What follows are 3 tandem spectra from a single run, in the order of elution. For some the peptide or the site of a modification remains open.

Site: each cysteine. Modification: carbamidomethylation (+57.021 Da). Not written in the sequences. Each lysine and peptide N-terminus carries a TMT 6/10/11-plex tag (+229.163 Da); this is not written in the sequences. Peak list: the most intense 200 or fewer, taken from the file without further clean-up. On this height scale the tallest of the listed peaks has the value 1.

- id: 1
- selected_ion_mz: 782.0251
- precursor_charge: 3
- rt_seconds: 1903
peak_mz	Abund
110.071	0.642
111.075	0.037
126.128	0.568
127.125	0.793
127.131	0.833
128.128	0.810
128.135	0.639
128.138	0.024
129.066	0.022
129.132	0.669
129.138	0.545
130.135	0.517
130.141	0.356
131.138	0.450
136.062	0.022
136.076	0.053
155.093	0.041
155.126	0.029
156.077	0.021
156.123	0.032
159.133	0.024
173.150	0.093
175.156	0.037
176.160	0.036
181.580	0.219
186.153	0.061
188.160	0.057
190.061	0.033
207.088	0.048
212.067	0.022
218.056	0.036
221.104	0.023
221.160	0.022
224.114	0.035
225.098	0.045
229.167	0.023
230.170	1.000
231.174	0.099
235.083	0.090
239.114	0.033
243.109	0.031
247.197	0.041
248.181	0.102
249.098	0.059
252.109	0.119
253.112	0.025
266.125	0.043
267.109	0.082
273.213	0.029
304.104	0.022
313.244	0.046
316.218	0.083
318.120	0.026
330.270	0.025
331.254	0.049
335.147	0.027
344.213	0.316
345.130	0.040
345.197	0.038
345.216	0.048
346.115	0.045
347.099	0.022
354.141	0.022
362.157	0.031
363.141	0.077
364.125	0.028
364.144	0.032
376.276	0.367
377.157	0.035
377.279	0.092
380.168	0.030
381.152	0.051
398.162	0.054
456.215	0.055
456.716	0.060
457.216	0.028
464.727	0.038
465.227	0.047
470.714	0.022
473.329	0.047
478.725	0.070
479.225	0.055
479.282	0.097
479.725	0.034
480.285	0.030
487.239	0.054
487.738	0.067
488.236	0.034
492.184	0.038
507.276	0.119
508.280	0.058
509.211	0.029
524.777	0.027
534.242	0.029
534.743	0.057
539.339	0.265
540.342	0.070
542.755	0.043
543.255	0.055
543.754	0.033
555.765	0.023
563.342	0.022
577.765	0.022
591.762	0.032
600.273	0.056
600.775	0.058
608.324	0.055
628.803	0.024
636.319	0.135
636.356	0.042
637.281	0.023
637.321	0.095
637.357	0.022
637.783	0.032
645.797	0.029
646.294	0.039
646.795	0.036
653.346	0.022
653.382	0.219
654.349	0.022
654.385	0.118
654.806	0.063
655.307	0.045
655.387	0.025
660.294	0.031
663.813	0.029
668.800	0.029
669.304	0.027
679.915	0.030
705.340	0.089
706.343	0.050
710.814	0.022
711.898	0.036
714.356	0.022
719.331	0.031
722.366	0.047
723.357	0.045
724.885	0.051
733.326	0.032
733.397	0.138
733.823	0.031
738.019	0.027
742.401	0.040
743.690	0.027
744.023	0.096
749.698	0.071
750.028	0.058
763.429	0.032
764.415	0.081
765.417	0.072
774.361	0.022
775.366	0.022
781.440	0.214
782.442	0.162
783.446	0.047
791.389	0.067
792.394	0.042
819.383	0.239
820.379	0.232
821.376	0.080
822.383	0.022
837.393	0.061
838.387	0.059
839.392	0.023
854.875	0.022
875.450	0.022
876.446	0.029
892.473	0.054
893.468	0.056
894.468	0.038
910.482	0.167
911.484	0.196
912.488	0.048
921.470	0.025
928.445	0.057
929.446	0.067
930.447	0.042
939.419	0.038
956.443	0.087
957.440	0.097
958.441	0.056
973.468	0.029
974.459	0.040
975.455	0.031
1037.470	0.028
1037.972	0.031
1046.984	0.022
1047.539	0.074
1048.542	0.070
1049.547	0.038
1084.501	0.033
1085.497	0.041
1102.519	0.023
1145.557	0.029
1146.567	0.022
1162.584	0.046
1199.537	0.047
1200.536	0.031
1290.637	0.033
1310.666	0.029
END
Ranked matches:
- NYES(ph)NHQNHEQNYK isolated at M+1 - 75%
Ion assignments: 230.17: cleaved tag, 127.13: reporter, 128.13: reporter, 127.13: reporter, 129.13: reporter, 110.07: immonium H, 128.14: reporter, 126.13: reporter, 129.14: reporter, 130.14: reporter, 131.14: reporter, 376.28: y1, 130.14: reporter, 344.21: b1, 539.34: y2, 819.38: b5-H3PO4, 820.38: b5-H3PO4 isotope, 653.38: y3, 911.48: y5 isotope, 910.48: y5, 636.32: b3, 507.28: b2, 654.39: y3 isotope, 231.17: cleaved tag isotope, 957.44: b6-H3PO4 isotope, 479.28: a2, 637.32: b3 isotope, 377.28: y1 isotope, 705.34: b4-H3PO4, 956.44: b6-H3PO4, 316.22: a1, 764.42: y4-NH3, 821.38: b5-H3PO4 2nd isotope, 363.14: int. NHE-H2O, 1047.54: y6, 765.42: y4-NH3 isotope, 478.73: b6-H3PO4 2+, 540.34: y2 isotope, 1048.54: y6 isotope, 508.28: b2 isotope, 958.44: b6-H3PO4 2nd isotope, 479.23: b6-H3PO4 2+ isotope, 543.26: b7-H3PO4 2+ isotope, 608.32: a3, 892.47: y5-H2O, 136.08: immonium Y, 381.15: int. NHE, 706.34: b4-H3PO4 isotope, 912.49: y5 2nd isotope, 345.22: b1 isotope, 542.76: b7-H3PO4 2+, 636.36: y3-NH3, 1085.50: b7-H3PO4 isotope, 1049.55: y6 2nd isotope, 111.08: immonium H isotope, 479.73: b6-H3PO4 2+ 2nd isotope, 543.75: b7-H3PO4 2+ 2nd isotope, 1084.50: b7-H3PO4, 763.43: y4-H2O, 364.14: int. NHE-H2O isotope, 480.29: a2 isotope, 380.17: int. NHQ, 509.21: int. QNHE, 655.39: y3 2nd isotope, 128.14: reporter, 822.38: b5-H3PO4 3rd isotope, 637.36: y3-NH3 isotope

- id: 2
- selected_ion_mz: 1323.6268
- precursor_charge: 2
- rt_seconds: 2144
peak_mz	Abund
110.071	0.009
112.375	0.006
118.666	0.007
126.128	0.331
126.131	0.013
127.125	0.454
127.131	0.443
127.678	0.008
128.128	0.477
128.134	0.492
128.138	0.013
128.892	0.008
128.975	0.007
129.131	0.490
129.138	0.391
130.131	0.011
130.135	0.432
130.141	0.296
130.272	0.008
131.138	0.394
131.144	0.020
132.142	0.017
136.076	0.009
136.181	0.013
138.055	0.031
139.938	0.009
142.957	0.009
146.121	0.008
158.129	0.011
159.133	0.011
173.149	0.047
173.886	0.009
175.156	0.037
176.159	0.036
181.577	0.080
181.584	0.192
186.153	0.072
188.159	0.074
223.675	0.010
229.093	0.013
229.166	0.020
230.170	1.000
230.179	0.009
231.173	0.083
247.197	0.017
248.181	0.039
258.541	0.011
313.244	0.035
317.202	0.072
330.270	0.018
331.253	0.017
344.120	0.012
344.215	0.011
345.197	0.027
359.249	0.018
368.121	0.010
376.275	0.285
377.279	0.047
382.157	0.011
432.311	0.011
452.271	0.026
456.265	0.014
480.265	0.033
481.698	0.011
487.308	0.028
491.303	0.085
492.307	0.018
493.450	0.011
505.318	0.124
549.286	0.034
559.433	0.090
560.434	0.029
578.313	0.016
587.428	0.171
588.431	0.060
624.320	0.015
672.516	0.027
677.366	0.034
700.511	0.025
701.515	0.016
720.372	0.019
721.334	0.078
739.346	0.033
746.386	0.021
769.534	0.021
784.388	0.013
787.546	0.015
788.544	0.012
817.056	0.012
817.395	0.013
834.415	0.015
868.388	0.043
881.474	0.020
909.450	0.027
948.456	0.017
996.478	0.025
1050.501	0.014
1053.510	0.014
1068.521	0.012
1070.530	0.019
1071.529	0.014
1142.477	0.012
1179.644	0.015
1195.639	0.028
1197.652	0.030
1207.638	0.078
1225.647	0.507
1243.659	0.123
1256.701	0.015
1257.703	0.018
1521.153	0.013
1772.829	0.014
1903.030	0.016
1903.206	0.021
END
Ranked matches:
- KISGS(ph)NNDNNDNNNDDK isolated at M+1 - 85%
- KIS(ph)GSNNDNNDNNNDDK isolated at M+1 - 10%
Share of listed intensity explained: 71%
Order not shown by the fragments: G4-D11, N14-D15
Ion assignments for the first candidate: 230.17: cleaved tag, 128.13: reporter, 129.13: reporter, 128.13: reporter, 127.13: reporter, 127.13: reporter, 130.14: reporter, 131.14: reporter, 129.14: reporter, 126.13: reporter, 130.14: reporter, 376.28: y1, 587.43: b1, 559.43: a1, 491.30: y2, 231.17: cleaved tag isotope, 588.43: b1 isotope, 377.28: y1 isotope, 560.43: a1 isotope, 672.52: a2, 700.51: b2, 769.53: b3-H2O, 131.14: reporter, 720.37: y4, 1257.70: b8-H3PO4 isotope, 359.25: y1-NH3, 492.31: y2 isotope, 132.14: reporter isotope, 948.46: y6, 701.52: b2 isotope, 787.55: b3, 1256.70: b8-H3PO4, 834.42: y5, 817.40: y5-NH3, 128.14: reporter, 126.13: reporter, 788.54: b3 isotope, 130.13: reporter

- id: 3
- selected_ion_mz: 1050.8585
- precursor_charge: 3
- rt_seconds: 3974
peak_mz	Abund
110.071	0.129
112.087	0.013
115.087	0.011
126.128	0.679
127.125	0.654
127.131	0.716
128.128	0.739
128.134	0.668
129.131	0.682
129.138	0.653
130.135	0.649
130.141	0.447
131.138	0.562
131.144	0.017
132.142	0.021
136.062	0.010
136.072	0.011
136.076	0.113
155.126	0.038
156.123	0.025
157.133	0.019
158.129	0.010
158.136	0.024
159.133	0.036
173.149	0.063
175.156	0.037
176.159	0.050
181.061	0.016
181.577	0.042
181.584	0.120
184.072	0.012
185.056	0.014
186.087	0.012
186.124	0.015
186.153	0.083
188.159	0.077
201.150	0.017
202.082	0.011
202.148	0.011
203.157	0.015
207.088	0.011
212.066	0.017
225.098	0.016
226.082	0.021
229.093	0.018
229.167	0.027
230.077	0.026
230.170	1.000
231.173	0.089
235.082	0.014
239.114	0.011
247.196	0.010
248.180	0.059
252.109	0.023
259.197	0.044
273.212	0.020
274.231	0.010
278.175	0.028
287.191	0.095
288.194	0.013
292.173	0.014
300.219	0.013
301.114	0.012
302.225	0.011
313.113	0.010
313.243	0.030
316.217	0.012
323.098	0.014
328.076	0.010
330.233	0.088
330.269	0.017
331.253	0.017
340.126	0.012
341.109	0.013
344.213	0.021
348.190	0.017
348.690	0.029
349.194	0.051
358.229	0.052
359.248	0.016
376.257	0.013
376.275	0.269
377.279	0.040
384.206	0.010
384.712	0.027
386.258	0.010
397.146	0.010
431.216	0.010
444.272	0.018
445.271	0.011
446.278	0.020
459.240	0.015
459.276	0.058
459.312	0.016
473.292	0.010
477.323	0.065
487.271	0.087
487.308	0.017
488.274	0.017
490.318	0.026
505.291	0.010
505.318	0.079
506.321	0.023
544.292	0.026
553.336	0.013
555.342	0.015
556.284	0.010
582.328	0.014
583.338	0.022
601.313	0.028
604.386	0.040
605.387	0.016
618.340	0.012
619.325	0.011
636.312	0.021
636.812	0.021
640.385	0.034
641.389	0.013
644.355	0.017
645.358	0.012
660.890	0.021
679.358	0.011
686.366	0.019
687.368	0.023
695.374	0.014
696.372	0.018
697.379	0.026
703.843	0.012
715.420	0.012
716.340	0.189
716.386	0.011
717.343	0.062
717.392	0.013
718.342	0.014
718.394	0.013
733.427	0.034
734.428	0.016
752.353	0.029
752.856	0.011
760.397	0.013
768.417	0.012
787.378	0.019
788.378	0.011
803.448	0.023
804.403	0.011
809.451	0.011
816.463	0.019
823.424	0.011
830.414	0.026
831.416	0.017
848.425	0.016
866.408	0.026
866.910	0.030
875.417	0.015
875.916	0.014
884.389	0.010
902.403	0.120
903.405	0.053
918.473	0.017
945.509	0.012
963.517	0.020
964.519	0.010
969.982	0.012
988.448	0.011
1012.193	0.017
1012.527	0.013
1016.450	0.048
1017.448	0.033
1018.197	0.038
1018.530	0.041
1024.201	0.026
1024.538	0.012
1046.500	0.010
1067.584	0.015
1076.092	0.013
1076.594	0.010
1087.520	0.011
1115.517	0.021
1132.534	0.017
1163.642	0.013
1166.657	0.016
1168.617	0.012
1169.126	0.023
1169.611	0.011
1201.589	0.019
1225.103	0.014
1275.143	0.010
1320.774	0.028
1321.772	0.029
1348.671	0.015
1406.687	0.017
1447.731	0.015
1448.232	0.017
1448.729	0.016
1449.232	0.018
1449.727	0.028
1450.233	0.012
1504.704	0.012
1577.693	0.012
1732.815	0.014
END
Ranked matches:
- GAEGGDADNVRYS(ph)IDKTEEVEK isolated at M+1 - 95%
Share of listed intensity explained: 78%
Order not shown by the fragments: Y12-D15, T17-E18
Ion assignments: 230.17: cleaved tag, 128.13: reporter, 127.13: reporter, 129.13: reporter, 126.13: reporter, 128.13: reporter, 127.13: reporter, 129.14: reporter, 130.14: reporter, 131.14: reporter, 130.14: reporter, 376.28: y1, 716.34: b6, 902.40: b8, 136.08: immonium Y, 287.19: b1, 231.17: cleaved tag isotope, 330.23: a2, 487.27: b3, 505.32: y2, 717.34: b6 isotope, 459.28: a3, 903.41: b8 isotope, 358.23: b2, 1016.45: b9, 259.20: a1, 377.28: y1 isotope, 604.39: y3, 733.43: y4, 1017.45: b9 isotope, 866.91: b15-H3PO4 2+ isotope, 752.35: b13-H3PO4 2+, 1321.77: y7 isotope, 1320.77: y7, 601.31: b5, 544.29: b4, 230.08: int. GGD, 866.41: b15-H3PO4 2+, 506.32: y2 isotope, 1169.13: y16-H3PO4 2+ isotope, 636.31: b11 2+, 636.81: b11 2+ isotope, 1115.52: b10, 132.14: reporter isotope, 660.89: y7 2+, 963.52: y6, 787.38: b7, 488.27: b3 isotope, 487.31: y2-H2O, 131.14: reporter, 605.39: y3 isotope, 359.25: y1-NH3, 734.43: y4 isotope, 718.34: b6 2nd isotope, 112.09: immonium R-NH3, 288.19: b1 isotope, 718.39: int. KTEE isotope, 717.39: int. KTEE, 1168.62: y16-H3PO4 2+, 715.42: y4-H2O, 301.11: int. ADN, 945.51: y6-H2O, 1087.52: a10, 752.86: b13-H3PO4 2+ isotope, 988.45: a9, 788.38: b7 isotope, 809.45: y10-H3PO4 2+, 884.39: b8-H2O, 964.52: y6 isotope

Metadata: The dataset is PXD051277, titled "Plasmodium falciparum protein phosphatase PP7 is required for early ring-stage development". Sample organism: Plasmodium falciparum 3D7. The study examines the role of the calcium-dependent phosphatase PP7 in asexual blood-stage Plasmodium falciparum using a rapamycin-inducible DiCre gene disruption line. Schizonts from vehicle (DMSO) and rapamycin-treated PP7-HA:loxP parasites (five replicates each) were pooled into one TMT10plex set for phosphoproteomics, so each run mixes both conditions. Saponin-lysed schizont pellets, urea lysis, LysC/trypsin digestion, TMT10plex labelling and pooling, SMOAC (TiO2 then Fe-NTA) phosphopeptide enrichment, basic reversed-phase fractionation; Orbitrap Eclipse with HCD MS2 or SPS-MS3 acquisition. The sample was digested using trypsin. Instrument = Orbitrap Eclipse; fragmentation = HCD.